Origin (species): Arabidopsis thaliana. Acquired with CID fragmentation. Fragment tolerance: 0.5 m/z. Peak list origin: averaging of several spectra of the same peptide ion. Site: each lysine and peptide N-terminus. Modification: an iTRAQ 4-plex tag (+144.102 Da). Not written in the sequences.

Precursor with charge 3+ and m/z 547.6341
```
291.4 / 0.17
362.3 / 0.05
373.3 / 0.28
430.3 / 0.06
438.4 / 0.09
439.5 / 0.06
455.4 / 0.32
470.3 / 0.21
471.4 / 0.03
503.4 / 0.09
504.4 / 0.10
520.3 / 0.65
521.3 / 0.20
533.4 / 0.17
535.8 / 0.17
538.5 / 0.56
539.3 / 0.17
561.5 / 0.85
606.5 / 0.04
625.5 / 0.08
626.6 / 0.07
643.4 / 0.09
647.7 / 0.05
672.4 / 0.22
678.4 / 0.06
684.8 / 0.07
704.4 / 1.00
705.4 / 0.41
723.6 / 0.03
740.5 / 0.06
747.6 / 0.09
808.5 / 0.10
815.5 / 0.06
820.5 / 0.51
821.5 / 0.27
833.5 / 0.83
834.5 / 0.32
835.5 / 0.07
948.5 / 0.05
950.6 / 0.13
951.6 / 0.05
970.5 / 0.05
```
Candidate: DGLQLHELAFPTR [0.99]
Modifications: only the fixed ones
Calculated monoisotopic mass: 1639.8804 Da
Cleavages seen: 6 of 12
Protein: Glutamate synthase 1 [NADH], chloroplastic (GLT1, Q9LV03)
Position in protein: 908-920
Peaks accounted for:
373.3,y3
430.3,b3
503.4,y4-NH3
520.3,y4
521.3,y4+i
533.4,y9-H2O²⁺
561.5,b9²⁺
606.5,y10²⁺
643.4,a5
704.4,y6
705.4,y6+i
808.5,b6
815.5,y7-H2O
833.5,y7
834.5,y7+i
970.5,y8